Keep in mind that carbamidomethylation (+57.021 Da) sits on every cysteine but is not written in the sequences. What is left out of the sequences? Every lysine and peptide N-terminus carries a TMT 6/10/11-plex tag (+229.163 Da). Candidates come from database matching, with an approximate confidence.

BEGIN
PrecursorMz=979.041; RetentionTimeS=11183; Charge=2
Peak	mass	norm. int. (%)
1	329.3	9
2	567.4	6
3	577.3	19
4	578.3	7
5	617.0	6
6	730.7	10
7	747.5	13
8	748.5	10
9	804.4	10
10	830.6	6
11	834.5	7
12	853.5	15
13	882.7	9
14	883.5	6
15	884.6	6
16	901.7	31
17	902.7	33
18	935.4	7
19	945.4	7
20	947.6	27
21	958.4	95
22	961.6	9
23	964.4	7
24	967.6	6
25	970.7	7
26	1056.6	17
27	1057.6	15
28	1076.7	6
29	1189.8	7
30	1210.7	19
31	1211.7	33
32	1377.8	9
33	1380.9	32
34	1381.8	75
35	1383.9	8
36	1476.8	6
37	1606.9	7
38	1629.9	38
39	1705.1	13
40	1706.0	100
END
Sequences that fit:
  VPLGFSAPPDGLPQVPH [90%]
Chemical formula: C89[13C]4H142N21[15N]O24 | Calculated monoisotopic mass: 1956.0672 Da | Explained intensity: 23% | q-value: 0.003 | Precursor neutral mass: 1956.067 Da | Specificity: one end was not made by the enzyme | Order taken from the database: P2-S6, P8-D10, G11-L12, P13-V15, P16-H17
Labelled peaks:
* 1380.9 = b(12)
* 901.7 = b(7)
* 577.3 = y(5)
* 1210.7 = b(10)
* 1056.6 = y(10)
* 747.5 = y(7)
* 1705.1 = b(15)
* 329.3 = b(1)
* 578.3 = y(5) isotope
* 884.6 = b(7)-NH3
* 830.6 = b(6)

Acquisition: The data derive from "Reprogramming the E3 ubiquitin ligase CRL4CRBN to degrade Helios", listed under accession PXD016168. The sample material stems from Homo sapiens. The sample: run type: fraction series; strain: Jurkat; material: cells; health: T-cell acute lymphoblastic leukemia cell line; time: 4 hours; tmt channels: vehicle (DMSO) x3, ALV1 1 µM, ALV2 1 µM; fraction: 14. The enzyme used for digestion was trypsin. The measurements used Orbitrap Fusion Lumos as the mass spectrometer and CID for fragmentation. Low-resolution MS/MS; allow 0.5 m/z on fragment masses.